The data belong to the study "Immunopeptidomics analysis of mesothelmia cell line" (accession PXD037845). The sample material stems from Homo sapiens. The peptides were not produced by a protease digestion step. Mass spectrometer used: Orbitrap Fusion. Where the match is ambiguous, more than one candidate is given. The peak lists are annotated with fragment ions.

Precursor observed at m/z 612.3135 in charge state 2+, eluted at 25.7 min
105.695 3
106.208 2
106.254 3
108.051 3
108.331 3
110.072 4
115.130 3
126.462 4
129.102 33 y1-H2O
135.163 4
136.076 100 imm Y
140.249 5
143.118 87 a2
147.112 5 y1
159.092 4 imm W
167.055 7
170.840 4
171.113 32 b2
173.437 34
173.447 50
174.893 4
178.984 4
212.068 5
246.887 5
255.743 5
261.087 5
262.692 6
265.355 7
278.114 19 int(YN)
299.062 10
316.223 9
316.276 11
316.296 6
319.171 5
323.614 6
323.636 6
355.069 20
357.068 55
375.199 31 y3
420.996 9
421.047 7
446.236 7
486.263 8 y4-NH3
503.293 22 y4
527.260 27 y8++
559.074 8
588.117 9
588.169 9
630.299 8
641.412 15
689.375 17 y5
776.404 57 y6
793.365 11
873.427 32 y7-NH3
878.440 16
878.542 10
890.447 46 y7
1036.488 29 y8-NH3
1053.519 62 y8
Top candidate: AVYNSWKNNK
Certainty: 0.99
Modified residues: none; Formula: C55H82N16O16; Calculated mass: 1222.6095 Da; Precursor error: +2.4 ppm; Backbone bonds with an ion: 7 of 9; Protein match: ATP-dependent RNA helicase DHX8 (DHX8, Q14562); Protein positions: 1047-1056; Order not fixed by the main ion series: A1-V2